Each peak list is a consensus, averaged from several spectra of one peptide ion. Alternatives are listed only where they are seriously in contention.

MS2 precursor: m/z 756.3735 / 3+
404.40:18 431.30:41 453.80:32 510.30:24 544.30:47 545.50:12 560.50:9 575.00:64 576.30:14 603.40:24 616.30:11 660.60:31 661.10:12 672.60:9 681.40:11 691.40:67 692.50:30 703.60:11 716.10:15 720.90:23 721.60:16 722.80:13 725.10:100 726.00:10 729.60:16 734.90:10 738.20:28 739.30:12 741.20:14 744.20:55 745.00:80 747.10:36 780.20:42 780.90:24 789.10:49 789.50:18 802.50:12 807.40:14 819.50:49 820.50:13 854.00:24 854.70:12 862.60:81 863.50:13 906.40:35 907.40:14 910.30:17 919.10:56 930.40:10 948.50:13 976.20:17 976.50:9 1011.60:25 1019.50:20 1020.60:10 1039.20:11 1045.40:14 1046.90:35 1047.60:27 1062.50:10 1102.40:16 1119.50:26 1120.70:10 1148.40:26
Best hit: WRSNGKASMTTAIMEEWLR
How sure: secure
Alternatives: none
Formula: C98H155N29O29S2; Intensity explained: 24%; Bond coverage: 6 of 18; Species: Schizosaccharomyces pombe
Interpreted peaks: y4 at 603.40, y7 at 976.50, y8 at 1047.60, y9 at 1148.40, y9^2+ at 575.00, y15^2+ at 862.60, b4 at 544.30, b10 at 1119.50, b10^2+ at 560.50, b12^3+ at 431.30, b18^2+ at 1046.90, b10 isotope at 1120.70

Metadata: This one is from Schizosaccharomyces pombe. Fragmentation = CID. MS2 resolution: low (0.5 m/z tolerance).